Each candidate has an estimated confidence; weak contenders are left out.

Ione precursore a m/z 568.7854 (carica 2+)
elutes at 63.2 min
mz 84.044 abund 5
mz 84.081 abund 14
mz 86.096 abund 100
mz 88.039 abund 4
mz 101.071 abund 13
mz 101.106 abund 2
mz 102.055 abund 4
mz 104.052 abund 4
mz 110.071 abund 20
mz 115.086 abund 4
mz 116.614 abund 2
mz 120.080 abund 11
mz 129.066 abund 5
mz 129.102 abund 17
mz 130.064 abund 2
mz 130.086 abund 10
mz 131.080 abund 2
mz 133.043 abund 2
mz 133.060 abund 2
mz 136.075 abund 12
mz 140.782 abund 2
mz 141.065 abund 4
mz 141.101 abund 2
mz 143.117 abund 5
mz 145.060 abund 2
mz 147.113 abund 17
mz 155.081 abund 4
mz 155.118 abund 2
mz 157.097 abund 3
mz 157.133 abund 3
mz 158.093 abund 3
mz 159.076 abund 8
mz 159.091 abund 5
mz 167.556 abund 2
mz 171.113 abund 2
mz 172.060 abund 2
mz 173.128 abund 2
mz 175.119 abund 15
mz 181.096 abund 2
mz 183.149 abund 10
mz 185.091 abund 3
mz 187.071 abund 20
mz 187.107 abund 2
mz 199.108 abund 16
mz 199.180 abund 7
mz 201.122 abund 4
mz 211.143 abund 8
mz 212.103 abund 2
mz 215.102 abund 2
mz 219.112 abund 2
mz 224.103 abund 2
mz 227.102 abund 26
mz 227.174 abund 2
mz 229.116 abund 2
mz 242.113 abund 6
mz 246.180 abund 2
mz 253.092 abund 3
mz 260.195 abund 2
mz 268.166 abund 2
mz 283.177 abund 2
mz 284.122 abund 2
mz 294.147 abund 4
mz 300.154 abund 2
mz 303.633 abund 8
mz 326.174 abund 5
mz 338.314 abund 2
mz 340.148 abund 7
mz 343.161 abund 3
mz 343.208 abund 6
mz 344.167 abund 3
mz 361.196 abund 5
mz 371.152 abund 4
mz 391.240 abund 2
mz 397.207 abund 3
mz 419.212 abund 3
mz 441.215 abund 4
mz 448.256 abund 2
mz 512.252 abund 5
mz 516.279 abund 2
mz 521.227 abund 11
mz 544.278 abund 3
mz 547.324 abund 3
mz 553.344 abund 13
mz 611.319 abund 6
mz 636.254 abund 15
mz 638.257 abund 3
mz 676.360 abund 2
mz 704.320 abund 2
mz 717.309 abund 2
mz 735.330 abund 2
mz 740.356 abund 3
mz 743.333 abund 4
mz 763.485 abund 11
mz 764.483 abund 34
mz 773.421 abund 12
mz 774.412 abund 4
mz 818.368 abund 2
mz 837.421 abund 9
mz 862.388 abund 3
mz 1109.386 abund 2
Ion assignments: 84.044: imm(E-H2O), 84.081: imm(K-NH3), 86.096: imm(L/I), 101.106: imm(K), 102.055: imm(E), 104.052: imm(M), 120.080: imm(F), 129.102: y1-H2O, 130.086: y1-NH3, 147.113: y1, 159.076: a2, 187.071: b2, 294.147: y2, 300.154: b3, 397.207: b4, 419.212: y7++, 441.215: y3, 448.256: y4-CH4SO, 512.252: y4, 544.278: internal-PEVAF, 547.324: y5-CH4SO, 611.319: y5, 676.360: y6-CH4SO, 740.356: y6, 773.421: y7-CH4SO, 837.421: y7
ID: GEIPEVAFM[Oxidation]K
Estimated confidence: 0.99
Modified residues: oxidation on M9
Calculated mass: 1135.5583 Da
Mass error: -1.8 ppm
Share of listed intensity explained: 42%
Bond coverage: 8 of 9
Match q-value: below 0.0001
Protein: Nuclear RNA export factor 1 (NXF1, Q9UBU9)
Location: 610-619
Organism: Homo sapiens
Observed mass: 1135.556 Da
Residues the ladder does not order: G1-E2

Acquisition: Species listed for the study: Caenorhabditis elegans and Homo sapiens. Proteolysis was carried out with trypsin. Which instrument and fragmentation? Q Exactive HF and HCD.